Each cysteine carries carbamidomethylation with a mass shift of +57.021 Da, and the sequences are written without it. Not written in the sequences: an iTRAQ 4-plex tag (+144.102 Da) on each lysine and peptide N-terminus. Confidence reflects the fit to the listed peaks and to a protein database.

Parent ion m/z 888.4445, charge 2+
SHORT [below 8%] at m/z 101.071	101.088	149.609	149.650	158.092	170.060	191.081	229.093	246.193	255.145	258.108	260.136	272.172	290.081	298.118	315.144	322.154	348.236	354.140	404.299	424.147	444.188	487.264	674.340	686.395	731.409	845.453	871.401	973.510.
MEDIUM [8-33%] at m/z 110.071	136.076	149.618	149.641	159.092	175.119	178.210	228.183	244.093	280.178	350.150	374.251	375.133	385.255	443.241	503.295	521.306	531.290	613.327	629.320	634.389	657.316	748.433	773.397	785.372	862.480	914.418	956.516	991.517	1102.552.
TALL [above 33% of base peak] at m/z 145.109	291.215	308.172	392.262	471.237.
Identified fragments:
291.22 y1 +K
392.26 y2 +T
521.31 y3 +E
634.39 y4 +L
748.43 y5 +N
862.48 y6 +N
991.52 y7 +E
308.17 b1 +Y
471.24 b2 +Y
657.32 b3 +W
785.37 b4 +Q
914.42 b5 +E
374.25 y2-18
503.30 y3-18
731.41 y5-17
845.45 y6-17
973.51 y7-18
1102.55 y8-17
280.18 a1
443.24 a2
629.32 a3
229.09 int(NN)
244.09 int(EN)
258.11 int(QE)
315.14 int(WQ)
322.15 int(YW-28)
350.15 int(YW)
444.19 int(WQE)
101.07 imm Q
136.08 imm Y
159.09 imm W
145.11 tag ion
Potential peptides:
1. YYWQENNLETK [secure]
Elemental formula: C76[13C]6H118N18[15N]2O24
Theoretical neutral mass: 1774.8770 Da
Error: -1.4 ppm
Share of listed intensity explained: 72%
Bond coverage: 10 of 10
Precursor neutral mass: 1774.874 Da
Residues whose order the peaks leave open: none

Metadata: Organism: Mus musculus. Recorded for this sample: material: sperm; itraq mix: Cmtm4 knockout and wild type. Digested with trypsin. Analysis was carried out on Q Exactive.